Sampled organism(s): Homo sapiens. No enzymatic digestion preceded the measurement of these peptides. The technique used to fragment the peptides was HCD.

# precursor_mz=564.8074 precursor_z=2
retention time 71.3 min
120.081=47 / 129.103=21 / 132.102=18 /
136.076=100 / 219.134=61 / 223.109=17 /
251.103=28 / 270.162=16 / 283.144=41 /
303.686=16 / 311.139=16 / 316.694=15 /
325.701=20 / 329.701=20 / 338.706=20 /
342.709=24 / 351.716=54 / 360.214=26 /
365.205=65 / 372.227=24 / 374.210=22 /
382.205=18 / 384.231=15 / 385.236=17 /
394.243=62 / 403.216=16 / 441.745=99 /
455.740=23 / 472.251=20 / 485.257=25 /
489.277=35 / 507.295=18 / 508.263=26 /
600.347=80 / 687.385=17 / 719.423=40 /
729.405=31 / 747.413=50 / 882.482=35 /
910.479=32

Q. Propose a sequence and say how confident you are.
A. DRSLKFYSL
Certainty: 99%

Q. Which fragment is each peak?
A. 132.102 y1 | 219.134 y2 | 507.295 y8++ | 472.251 b4 | 600.347 b5 | 747.413 b6 | 374.210 b6++ | 910.479 b7 | 455.740 b7++ | 729.405 b6-H2O | 365.205 b6-H2O++ | 719.423 a6 | 882.482 a7 | 223.109 int. YS-CO | 251.103 int. YS | 283.144 int. FY-CO | 311.139 int. FY | 120.081 Imm-F | 136.076 Imm-Y